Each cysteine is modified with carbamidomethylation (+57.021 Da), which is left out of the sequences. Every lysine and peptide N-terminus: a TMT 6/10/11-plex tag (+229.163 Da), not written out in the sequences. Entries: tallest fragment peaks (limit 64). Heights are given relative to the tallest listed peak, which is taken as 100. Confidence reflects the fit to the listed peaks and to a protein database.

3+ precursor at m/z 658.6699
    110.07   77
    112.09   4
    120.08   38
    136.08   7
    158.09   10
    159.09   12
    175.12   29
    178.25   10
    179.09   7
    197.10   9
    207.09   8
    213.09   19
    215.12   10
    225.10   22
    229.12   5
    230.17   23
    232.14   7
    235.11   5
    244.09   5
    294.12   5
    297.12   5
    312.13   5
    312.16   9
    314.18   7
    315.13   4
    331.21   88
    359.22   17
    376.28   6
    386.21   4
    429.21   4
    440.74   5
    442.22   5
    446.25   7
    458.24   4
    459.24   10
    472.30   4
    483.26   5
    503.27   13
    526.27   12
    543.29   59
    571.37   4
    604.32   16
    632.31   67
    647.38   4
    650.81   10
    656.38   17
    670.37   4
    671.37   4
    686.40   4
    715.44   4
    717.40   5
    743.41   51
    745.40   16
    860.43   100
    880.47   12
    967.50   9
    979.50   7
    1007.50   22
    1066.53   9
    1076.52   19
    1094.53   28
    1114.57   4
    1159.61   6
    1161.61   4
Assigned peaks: [(175.12, "y1+"), (232.14, "y2+"), (331.21, "y3+"), (543.29, "y5+"), (656.38, "y6+"), (743.41, "y7+"), (880.47, "y8+"), (440.74, "y8++"), (967.50, "y9+"), (1114.57, "y10+"), (359.22, "b1+"), (446.25, "b2+"), (503.27, "b3+"), (632.31, "b4+"), (745.40, "b5+"), (860.43, "b6+"), (1007.50, "b7+"), (1094.53, "b8+"), (158.09, "y1-NH3+"), (215.12, "y2-NH3+"), (314.18, "y3-NH3+"), (429.21, "y4-NH3+"), (526.27, "y5-NH3+"), (1076.52, "b8-H2O+"), (650.81, "b10-H2O++"), (604.32, "a4+"), (717.40, "a5+"), (979.50, "a7+"), (1066.53, "a8+"), (197.10, "int SH-CO"), (207.09, "int SH-H2O"), (213.09, "int PD"), (225.10, "int SH"), (229.12, "int ID"), (235.11, "int FS"), (294.12, "int SHS-H2O"), (312.13, "int SHS"), (312.16, "int PDV"), (110.07, "imm H"), (112.09, "imm R-NH3"), (120.08, "imm F"), (230.17, "intact tag")]
Top candidate: ESGEIDFSHSIPDVGR [almost certain]
Elemental formula: C82[13C]4H133N22[15N]O30 | Calculated mass: 1972.9693 Da | Mass error: +9.4 ppm | Bond coverage: 14 of 15 | Taxon: Desulfitobacterium hafniense | Observed mass: 1972.988 Da | Order taken from the database: P12-D13

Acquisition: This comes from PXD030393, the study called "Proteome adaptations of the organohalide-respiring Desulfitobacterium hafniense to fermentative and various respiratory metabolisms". Organism: Desulfitobacterium hafniense DCB-2. Sample conditions: strain: DCB-2; material: cells; extract: OFF-Gel peptide fraction; fraction: 01. Proteins were proteolysed with trypsin. These are HCD spectra acquired on Orbitrap Fusion Lumos.